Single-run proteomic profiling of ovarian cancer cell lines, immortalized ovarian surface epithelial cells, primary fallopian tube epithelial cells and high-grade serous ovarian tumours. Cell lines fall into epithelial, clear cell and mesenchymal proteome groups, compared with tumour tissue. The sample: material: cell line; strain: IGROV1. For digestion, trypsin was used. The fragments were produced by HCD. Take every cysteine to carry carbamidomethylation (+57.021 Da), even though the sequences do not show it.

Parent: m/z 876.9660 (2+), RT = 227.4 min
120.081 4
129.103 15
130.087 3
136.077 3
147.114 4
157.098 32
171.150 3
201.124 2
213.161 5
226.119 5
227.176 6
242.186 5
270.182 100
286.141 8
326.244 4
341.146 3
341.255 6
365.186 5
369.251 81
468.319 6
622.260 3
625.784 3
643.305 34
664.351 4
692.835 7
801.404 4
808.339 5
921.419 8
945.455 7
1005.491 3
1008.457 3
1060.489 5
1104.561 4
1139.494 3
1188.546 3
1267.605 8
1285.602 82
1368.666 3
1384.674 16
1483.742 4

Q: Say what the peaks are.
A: 147.114 [y1+], 365.186 [y3+], 664.351 [y5+], 801.404 [y6+], 945.455 [y8+], 1060.489 [y9+], 1188.546 [y10+], 1285.602 [y11+], 643.305 [y11++], 1384.674 [y12+], 692.835 [y12++], 1483.742 [y13+], 157.098 [b1+], 270.182 [b2+], 369.251 [b3+], 468.319 [b4+], 130.087 [y1-NH3+], 1267.605 [y11-H2O+], 129.103 [a1+], 242.186 [a2+], 341.255 [a3+], 201.124 [LS internal], 213.161 [LV internal], 226.119 [PQ internal], 341.146 [PQD internal], 622.260 [PQDGSH internal]

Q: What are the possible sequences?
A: [Carbamyl]-LLVVPQDGSHWLSMK
Chance of being right: 99%

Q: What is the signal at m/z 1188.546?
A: The ion y10+ gives the peak at m/z 1188.546; it corresponds to the last 10 residues (QDGSHWLSMK), charge 1+.

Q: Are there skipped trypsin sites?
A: No site was missed.

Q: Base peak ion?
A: m/z 270.182: b2+, the first 2 residues (LL), charge 1+.